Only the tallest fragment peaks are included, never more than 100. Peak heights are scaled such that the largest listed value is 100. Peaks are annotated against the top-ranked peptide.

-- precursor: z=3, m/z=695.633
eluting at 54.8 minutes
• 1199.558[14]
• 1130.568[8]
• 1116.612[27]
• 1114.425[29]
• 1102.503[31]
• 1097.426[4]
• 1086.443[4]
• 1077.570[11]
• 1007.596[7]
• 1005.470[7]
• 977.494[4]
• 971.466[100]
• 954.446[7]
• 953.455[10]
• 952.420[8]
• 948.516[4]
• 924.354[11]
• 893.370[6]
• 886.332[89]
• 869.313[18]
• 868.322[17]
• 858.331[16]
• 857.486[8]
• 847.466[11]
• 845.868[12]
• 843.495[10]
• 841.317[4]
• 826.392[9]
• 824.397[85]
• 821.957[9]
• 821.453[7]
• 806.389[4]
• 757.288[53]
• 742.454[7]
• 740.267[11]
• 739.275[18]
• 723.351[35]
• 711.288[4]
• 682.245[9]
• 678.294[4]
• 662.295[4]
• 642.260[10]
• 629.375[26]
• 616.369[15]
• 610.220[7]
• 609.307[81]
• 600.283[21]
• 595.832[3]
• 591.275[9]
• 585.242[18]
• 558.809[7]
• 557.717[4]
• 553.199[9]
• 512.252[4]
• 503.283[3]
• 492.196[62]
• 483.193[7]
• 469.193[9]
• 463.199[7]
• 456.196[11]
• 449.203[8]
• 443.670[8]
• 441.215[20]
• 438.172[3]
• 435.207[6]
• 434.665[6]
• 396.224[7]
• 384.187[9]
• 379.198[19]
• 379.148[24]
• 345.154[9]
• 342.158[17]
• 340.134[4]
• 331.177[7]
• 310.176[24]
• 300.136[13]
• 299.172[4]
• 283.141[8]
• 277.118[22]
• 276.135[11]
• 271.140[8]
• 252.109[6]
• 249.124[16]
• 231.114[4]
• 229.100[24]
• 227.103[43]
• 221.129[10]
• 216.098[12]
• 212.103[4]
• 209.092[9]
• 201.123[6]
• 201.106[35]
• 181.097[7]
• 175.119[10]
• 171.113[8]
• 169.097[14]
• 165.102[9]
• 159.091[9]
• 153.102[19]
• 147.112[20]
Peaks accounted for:
- y1 +K, 147.11
- y2 +Y, 310.18
- y3 +M, 441.22
- y4 +A, 512.25
- y5 +P, 609.31
- y6 +N, 723.35
- y7 +T, 824.40
- y8 +F, 971.47
- y9 +M, 1102.50
- y10 +P, 1199.56
- y10 2+, 600.28
- b3 +FGH, 342.16
- b4 +N, 456.20
- b5 +E, 585.24
- b6 +G, 642.26
- b7 +D, 757.29
- b7 2+, 379.15
- b8 +E, 886.33
- b8 2+, 443.67
- b9 2+ +P, 492.20
- b10 +M, 1114.43
- b10 2+, 557.72
- y7-H2O, 806.39
- y8-H2O, 953.46
- y8-NH3, 954.45
- y10-H2O 2+, 591.28
- b7-H2O, 739.28
- b7-NH3, 740.27
- b8-H2O, 868.32
- b8-NH3, 869.31
- b8-H2O 2+, 434.67
- b9-H2O 2+, 483.19
- a8, 858.33
- internal PA, 169.10
- internal PM-CO, 201.11
- internal EP-H2O, 209.09
- internal NP, 212.10
- internal TN, 216.10
- internal FT-CO, 221.13
- internal EP, 227.10
- internal PM, 229.10
- internal FT-H2O, 231.11
- internal FT, 249.12
- internal HN, 252.11
- internal NPA, 283.14
- internal PAM, 300.14
- internal TNPA, 384.19
- internal GHNE, 438.17
- internal PAMY, 463.20
Top hit: FGHNEGDEPMFTNPAMYK (prob. 0.99)
Molecular formula: C92H129N23O29S2 | Intensity explained: 71% | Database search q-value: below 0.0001 | Protein's organism: Paracoccus denitrificans | Measured neutral mass: 2083.877 Da

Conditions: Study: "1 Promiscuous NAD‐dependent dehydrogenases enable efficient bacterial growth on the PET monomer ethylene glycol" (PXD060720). The material is from Paracoccus denitrificans SD1. For digestion, trypsin was used. Acquired on Orbitrap Exploris 480 with HCD.